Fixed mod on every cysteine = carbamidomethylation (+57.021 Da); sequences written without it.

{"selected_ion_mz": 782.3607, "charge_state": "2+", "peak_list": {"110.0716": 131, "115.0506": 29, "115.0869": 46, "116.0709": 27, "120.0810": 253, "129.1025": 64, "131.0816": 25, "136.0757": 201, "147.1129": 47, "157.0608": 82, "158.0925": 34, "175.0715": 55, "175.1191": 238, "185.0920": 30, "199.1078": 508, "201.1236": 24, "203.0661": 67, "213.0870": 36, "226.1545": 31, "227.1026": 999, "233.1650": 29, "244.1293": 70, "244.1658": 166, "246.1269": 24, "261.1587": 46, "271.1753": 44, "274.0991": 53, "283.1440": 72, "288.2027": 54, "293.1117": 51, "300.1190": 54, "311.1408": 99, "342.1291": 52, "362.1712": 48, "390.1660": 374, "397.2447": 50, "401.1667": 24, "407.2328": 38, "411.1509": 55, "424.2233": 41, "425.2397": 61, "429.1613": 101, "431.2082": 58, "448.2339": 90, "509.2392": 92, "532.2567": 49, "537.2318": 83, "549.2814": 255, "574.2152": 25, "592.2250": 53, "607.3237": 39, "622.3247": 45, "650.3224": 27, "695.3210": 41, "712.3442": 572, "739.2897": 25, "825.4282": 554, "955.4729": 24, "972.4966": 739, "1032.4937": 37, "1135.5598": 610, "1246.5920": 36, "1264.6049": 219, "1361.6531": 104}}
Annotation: 175.1191 [y1]; 288.2027 [y2]; 448.2339 [y3]; 549.2814 [y4]; 712.3442 [y5]; 825.4282 [y6]; 972.4966 [y7]; 1135.5598 [y8]; 1264.6049 [y9]; 1361.6531 [y10]; 203.0661 [b2]; 300.1190 [b3]; 429.1613 [b4]; 592.2250 [b5]; 739.2897 [b6]; 158.0925 [y1-NH3]; 271.1753 [y2-NH3]; 431.2082 [y3-NH3]; 532.2567 [y4-NH3]; 695.3210 [y5-NH3]; 955.4729 [y7-NH3]; 1246.5920 [y9-H2O]; 411.1509 [b4-H2O]; 574.2152 [b5-H2O]; 175.0715 [a2]; 401.1667 [a4]; 185.0920 [DP-CO internal]; 199.1078 [PE-CO internal]; 213.0870 [DP internal]; 227.1026 [PE internal]; 233.1650 [FL-CO internal]; 261.1587 [FL internal]; 283.1440 [YF-CO internal]; 293.1117 [EY internal]; 311.1408 [YF internal]; 342.1291 [DPE internal]; 390.1660 [PEY internal]; 424.2233 [YFL internal]; 537.2318 [PEYF internal]; 650.3224 [PEYFL internal]; 120.0810 [imm. F]; 136.0757 [imm. Y]
Sequences that fit:
* SDPEYFLYTCLR: 0.99
Modified residues: only the fixed ones | Explained intensity: 85% | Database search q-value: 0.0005 | Organism: Spodoptera frugiperda | Measured neutral mass: 1562.707 Da | Order not fixed by the main ion series: S1-D2

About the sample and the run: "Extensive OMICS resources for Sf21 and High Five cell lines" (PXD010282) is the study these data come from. The study covers Spodoptera frugiperda and Trichoplusia ni. Conditions of this sample: strain: Sf21; material: cells; extract: tryptic peptides, high pH reversed-phase prefractionated; method: MaxQuant Andromeda peak list, HCD FTMS. Digestion protease: trypsin. Fragment m/z values are singly charged equivalents where a charge could be assigned, and as recorded otherwise.